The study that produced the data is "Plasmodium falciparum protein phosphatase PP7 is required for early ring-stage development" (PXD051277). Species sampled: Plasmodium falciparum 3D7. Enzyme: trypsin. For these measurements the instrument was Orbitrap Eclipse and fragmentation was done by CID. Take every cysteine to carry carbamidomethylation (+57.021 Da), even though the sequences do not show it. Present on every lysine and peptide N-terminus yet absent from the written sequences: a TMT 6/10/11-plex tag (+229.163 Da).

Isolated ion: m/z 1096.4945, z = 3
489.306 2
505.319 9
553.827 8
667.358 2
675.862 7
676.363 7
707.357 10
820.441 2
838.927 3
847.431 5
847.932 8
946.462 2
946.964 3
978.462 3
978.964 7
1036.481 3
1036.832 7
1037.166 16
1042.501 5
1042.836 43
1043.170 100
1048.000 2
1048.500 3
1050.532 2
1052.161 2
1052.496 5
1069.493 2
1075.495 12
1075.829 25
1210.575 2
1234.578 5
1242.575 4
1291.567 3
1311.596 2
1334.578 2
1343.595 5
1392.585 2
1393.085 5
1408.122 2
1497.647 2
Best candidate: FNTDLTES[Phospho]DM[Oxidation]DEVDEDEKDEK - 0.95
PTMs: phosphorylation on S8 and oxidation on M10 | Theoretical neutral mass: 3286.4568 Da | Intensity explained: 24% | Species: Plasmodium falciparum | Order taken from the database: F1-D4, T6-E7, S8-D9, M10-D11, E12-D14, E15-D16, E20-K21
Assignments: 489.306 [y4++] | 505.319 [y2] | 553.827 [y5++] | 675.862 [y7++] | 676.363 [y7++ 13C] | 707.357 [b4] | 820.441 [b5] | 847.431 [y10++] | 847.932 [y10++ 13C] | 946.462 [y12-CH4SO++] | 946.964 [y12-CH4SO++ 13C] | 978.462 [y12++] | 978.964 [y12++ 13C] | 1050.532 [b7] | 1234.578 [b9-H3PO4] | 1334.578 [b18++]